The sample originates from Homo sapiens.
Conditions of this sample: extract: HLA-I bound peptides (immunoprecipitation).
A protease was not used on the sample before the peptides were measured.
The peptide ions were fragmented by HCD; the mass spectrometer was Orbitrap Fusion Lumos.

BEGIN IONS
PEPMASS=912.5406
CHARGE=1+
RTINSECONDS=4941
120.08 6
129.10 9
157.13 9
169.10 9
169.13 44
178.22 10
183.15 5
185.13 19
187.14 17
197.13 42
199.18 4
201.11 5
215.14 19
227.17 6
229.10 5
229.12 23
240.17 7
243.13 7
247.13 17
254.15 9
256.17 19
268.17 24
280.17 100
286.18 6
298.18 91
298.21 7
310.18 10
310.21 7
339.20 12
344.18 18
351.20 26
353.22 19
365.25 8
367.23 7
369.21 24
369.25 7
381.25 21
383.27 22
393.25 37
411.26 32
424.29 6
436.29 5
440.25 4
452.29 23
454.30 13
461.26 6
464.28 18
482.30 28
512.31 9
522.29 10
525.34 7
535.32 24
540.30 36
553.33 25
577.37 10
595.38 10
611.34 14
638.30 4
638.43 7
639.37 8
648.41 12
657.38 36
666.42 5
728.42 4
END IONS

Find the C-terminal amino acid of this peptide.
Valine (V)

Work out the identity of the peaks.
y2 = 247.13; y4 = 461.26; y6 = 657.38; y7 = 728.42; b2 = 185.13; b3 = 256.17; b4 = 353.22; b5 = 452.29; b6 = 553.33; b7 = 666.42; y2-H2O = 229.12; y6-H2O = 639.37; b6-H2O = 535.32; b7-H2O = 648.41; a2 = 157.13; a5 = 424.29; a6 = 525.34; a7 = 638.43; internal APV = 268.17; internal PVT-H2O = 280.17; internal PVT = 298.18; internal TIE = 344.18; internal APVT = 369.21; internal LAPV = 381.25; internal PVTI = 411.26; internal PVTIE = 540.30

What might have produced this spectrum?
ALAPVTIEV
Reliability: 99%
Other possibilities: -

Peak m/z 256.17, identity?
Peak m/z 256.17 -> b3: the first 3 residues (ALA), charge 1+.